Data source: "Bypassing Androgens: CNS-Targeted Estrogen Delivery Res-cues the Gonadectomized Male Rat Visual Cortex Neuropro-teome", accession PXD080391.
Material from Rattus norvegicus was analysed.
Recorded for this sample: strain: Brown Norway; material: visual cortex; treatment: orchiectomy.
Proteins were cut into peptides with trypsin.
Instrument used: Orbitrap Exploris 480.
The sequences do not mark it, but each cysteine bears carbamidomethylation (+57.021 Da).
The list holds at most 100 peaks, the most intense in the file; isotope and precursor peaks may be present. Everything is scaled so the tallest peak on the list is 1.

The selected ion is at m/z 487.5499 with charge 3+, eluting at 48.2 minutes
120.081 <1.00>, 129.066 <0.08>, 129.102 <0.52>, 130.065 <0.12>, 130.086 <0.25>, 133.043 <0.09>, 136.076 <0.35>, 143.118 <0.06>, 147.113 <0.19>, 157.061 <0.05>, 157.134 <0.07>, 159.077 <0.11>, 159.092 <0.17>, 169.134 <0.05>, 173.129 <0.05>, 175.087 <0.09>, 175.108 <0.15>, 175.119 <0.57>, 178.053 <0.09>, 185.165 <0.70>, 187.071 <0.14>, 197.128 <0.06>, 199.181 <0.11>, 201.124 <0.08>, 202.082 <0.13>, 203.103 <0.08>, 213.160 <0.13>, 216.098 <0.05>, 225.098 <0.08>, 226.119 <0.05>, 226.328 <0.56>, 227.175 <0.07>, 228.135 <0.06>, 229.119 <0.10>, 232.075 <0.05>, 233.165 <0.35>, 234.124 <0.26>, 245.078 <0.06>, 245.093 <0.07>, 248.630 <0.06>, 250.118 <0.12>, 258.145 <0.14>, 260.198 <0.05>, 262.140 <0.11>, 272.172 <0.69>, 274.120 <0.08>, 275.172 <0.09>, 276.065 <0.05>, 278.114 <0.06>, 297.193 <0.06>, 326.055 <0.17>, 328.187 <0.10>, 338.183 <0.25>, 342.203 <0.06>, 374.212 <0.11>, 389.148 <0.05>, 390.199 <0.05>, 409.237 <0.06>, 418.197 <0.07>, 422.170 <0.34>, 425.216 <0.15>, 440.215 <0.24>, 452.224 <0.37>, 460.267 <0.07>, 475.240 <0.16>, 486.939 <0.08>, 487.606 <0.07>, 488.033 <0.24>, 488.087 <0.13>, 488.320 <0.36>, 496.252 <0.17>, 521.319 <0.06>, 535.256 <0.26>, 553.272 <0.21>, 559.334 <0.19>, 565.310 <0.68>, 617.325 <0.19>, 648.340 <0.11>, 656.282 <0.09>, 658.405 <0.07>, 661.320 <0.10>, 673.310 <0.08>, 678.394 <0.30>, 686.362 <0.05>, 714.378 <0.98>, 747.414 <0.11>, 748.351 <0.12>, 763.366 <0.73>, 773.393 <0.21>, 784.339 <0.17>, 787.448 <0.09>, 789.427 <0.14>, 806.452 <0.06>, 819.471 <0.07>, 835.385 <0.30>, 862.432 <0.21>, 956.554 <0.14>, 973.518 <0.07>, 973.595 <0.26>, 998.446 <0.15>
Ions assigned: 120.081 = imm. F; 175.119 = y1+; 136.076 = imm. Y; 835.385 = y6+; 234.124 = a2+; 338.183 = y2+; 159.092 = imm. W; 475.240 = y3+; 998.446 = y7+; 748.351 = y5+; 661.320 = y4+; 418.197 = y6++; 245.093 = b2-NH3+
Interpretation: NFSNYSSWHYR
Certainty: very strong, 99%
Competing matches: n/a
Modified residues: none
Chemical formula: C67H85N19O19
Calculated mass: 1459.6269 Da
Explained intensity: 20%
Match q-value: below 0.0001
Source protein: Geranylgeranyl transferase type-2 subunit alpha (Rabggta, Q08602)
Location: 174-184
Observed mass: 1459.628 Da
Residues the ladder does not order: N1-N4
Likely interfering peptide: LVDIICDK/2 at m/z 488.26, with 147.113 = y1+; 213.160 = b2+; 262.140 = y2+; 328.187 = b3+; 422.170 = y3+; 535.256 = y4+; 648.340 = y5+; 763.366 = y6+; 862.432 = y7+